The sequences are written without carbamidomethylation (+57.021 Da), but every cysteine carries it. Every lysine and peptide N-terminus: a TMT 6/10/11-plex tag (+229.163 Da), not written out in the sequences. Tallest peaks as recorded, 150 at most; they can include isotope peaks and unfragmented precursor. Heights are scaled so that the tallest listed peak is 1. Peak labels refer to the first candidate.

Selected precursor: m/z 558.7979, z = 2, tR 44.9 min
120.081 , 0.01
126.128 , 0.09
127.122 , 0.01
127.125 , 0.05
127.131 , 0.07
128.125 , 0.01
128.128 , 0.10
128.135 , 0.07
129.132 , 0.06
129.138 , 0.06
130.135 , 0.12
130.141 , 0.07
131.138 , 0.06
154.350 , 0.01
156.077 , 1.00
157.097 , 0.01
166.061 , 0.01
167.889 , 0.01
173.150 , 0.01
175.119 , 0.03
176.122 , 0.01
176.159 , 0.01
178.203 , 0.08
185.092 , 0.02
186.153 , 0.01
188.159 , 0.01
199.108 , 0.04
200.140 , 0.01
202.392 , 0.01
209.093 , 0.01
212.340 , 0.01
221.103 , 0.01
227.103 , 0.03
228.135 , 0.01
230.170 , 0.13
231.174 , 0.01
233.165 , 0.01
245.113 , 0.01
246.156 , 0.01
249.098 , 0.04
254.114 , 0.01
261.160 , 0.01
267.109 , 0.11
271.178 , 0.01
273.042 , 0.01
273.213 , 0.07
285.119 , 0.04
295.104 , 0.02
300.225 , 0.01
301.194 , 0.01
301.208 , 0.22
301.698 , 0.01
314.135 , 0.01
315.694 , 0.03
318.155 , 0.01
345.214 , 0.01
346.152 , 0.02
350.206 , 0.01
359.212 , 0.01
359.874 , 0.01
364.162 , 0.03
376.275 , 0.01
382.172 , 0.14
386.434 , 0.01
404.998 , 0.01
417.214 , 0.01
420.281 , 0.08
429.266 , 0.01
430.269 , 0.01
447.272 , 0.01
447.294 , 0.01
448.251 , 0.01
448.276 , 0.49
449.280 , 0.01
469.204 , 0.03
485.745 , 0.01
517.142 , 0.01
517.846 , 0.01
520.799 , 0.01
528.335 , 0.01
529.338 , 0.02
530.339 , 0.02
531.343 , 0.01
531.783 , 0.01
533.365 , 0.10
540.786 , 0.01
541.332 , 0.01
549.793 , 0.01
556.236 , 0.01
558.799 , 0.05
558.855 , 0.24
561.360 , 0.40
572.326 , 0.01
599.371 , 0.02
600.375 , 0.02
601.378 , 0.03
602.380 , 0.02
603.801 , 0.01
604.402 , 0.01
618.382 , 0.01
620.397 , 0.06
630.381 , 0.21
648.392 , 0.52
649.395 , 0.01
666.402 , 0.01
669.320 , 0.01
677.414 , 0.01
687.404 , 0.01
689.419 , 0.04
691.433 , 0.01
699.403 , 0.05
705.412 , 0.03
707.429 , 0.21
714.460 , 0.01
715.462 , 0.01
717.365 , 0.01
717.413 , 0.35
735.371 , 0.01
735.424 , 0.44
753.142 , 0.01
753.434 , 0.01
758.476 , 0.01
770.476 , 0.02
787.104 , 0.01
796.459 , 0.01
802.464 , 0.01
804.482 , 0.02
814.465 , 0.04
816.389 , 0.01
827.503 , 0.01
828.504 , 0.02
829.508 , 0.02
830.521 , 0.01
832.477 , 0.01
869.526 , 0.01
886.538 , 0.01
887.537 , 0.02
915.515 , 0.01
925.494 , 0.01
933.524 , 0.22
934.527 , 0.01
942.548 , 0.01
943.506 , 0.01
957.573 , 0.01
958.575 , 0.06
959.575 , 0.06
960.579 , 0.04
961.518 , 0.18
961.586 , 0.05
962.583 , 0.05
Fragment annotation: y1 at 156.077; y2 at 285.119; y3 at 382.172; y4 at 469.204; y5 at 556.236; y6 at 669.320; y7 at 816.389; b1 at 301.208; b2 at 448.276; b3 at 561.360; b4 at 648.392; b5 at 735.424; b6 at 832.477; b7 at 961.518; y2-H2O at 267.109; y3-H2O at 364.162; b2-H2O at 430.269; b4-H2O at 630.381; b5-H2O at 717.413; b6-H2O at 814.465; b7-H2O at 943.506; a1 at 273.213; a2 at 420.281; a3 at 533.365; a4 at 620.397; a5 at 707.429; a6 at 804.482; a7 at 933.524; parent-H2O 2+ at 549.793; parent 2+ at 558.799; int(SP-CO) at 157.097; int(SP) at 185.092; int(PE-CO) at 199.108; int(PE-H2O) at 209.093; int(PE) at 227.103; int(FL-CO) at 233.165; int(FL) at 261.160; int(SPE) at 314.135; imm. F at 120.081; intact tag at 230.170; tag reporter at 126.128; tag reporter at 127.122; tag reporter at 127.125; tag reporter at 127.131; tag reporter at 128.125; tag reporter at 128.128; tag reporter at 128.135; tag reporter at 129.132; tag reporter at 129.138; tag reporter at 130.135; tag reporter at 130.141; tag reporter at 131.138; intact tag iso1 at 231.174; b2 iso1 at 449.280; b4 iso1 at 649.395; a7 iso1 at 934.527
Top hit: AFLSSPEH
Posterior probability: 0.99
Modifications: only the fixed ones | Chemical formula: C48[13C]4H78N11[15N]O15 | Mass error: -0.1 ppm | Share of listed intensity explained: 80% | Cleavages seen: 7 of 7 | Precursor neutral mass: 1115.581 Da | Termini: one end was not made by the enzyme | Order not fixed by the main ion series: none

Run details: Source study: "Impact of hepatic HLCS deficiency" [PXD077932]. Sampled organism(s): Mus musculus. Recorded for this sample: run type: fraction series; material: liver; genotype: Hlcs floxed; time: 24 h fasted; tmt mix: eGFP-injected control and iCre-injected Hlcs liver knockout; fraction: 4. The peptides come from proteins digested with trypsin. These are HCD spectra acquired on Orbitrap Fusion Lumos.